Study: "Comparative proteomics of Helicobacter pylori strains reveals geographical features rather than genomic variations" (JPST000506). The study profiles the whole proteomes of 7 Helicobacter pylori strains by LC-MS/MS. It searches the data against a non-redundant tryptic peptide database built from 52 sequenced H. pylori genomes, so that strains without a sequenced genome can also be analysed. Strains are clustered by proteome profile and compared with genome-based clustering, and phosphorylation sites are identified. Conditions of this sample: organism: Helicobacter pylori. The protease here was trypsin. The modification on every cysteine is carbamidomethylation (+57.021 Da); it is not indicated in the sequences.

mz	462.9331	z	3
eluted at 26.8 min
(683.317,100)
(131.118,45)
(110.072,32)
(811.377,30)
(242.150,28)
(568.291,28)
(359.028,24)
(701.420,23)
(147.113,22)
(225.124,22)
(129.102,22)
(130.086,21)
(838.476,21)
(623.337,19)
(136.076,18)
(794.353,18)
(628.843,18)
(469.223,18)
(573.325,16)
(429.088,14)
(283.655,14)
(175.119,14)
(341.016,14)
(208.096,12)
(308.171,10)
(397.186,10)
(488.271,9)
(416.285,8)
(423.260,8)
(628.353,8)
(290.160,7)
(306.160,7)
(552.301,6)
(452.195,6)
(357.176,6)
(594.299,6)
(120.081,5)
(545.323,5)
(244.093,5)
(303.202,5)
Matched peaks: y1 147.113, y3 303.202, y4 416.285, y5 545.323, y7 701.420, y8 838.476, y9++ 488.271, y11++ 573.325, b2 242.150, y1-H2O 129.102, y1-NH3 130.086, y12-H2O++ 628.353, y12-NH3++ 628.843, b2-NH3 225.124, internal GIH 308.171, imm. H 110.072
Possible peptides:
1. LQGIHHGVELGVK (confidence 0.99)
Mods: none | Mass error: -0.3 ppm | Matched intensity: 38% | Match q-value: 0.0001 | Measured neutral mass: 1385.777 Da | Residues the ladder does not order: L1-Q2, G3-I4, G7-V8, G11-V12